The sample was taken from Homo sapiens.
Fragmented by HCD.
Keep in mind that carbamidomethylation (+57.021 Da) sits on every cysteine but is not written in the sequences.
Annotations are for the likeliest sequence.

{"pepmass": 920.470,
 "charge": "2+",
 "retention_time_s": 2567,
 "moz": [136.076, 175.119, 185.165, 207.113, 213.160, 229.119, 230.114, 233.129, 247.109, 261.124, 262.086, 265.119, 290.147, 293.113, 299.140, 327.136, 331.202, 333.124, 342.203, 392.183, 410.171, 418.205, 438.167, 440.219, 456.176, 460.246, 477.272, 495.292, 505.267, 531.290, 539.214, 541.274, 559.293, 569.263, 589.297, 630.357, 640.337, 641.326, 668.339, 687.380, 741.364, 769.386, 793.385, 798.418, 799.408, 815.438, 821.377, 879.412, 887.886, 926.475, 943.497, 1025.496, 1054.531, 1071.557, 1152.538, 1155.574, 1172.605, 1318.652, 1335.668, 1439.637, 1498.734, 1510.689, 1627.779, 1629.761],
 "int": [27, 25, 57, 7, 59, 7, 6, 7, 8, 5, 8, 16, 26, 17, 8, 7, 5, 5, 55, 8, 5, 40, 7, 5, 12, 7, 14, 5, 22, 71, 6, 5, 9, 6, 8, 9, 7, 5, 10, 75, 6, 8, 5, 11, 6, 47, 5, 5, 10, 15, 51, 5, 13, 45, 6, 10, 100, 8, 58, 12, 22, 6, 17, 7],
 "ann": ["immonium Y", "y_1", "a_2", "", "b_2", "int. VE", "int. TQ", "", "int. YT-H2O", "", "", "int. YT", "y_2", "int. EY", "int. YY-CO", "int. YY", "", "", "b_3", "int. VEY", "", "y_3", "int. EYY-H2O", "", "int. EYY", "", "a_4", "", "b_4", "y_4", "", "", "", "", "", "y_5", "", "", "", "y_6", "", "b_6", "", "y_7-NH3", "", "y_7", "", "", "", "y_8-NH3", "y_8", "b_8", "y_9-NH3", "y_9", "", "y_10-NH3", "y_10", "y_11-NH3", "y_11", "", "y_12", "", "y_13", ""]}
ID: LVEYYTQQQGVLQDR
Match probability: 0.99
Other contenders: -
PTMs: none
Calculated mass: 1838.9163 Da
Cleavages seen: 13 of 14
Species: Homo sapiens
Precursor neutral mass: 1838.925 Da
Stretches of unproven order: L1-V2